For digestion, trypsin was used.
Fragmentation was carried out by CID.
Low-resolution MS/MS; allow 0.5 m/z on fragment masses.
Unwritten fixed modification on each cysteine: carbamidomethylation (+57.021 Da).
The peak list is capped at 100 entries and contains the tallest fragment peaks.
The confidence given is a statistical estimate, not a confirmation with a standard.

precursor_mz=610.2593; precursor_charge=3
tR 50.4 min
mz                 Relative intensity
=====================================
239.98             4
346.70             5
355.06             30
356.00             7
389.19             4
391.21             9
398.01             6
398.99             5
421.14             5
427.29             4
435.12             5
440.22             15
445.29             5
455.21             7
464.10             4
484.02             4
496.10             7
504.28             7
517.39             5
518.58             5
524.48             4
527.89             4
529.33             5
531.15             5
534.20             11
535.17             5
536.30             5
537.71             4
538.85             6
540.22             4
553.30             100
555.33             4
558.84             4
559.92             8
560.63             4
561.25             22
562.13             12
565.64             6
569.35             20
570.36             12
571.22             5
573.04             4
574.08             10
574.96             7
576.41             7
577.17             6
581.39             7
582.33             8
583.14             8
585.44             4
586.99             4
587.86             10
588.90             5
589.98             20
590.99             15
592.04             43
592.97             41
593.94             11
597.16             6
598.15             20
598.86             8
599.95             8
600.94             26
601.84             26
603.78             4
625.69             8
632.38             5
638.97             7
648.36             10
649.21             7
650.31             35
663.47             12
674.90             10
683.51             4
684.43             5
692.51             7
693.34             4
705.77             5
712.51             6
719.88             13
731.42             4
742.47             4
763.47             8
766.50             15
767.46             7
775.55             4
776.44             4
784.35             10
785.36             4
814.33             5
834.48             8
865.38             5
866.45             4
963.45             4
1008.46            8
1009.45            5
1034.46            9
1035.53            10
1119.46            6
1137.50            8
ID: YDALADGDDNSMGLESR
Assignment confidence: 99%
Chemical formula: C73H113N21O32S; Error: -1.1 ppm; Bond coverage: 7 of 16; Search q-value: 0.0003
Peak identities: [(391.21, "y(3)+"), (504.28, "y(4)+"), (534.20, "b(5)+"), (535.17, "b(5)+ isotope"), (553.30, "y(10)-H2O++"), (561.25, "y(5)+"), (569.35, "b(11)++"), (625.69, "b(12)-H2O++"), (648.36, "y(12)++"), (663.47, "b(13)++"), (674.90, "y(13)-H2O++"), (719.88, "b(14)++"), (784.35, "b(15)++"), (1008.46, "y(9)+"), (1009.45, "y(9)+ isotope"), (1137.50, "b(11)+")]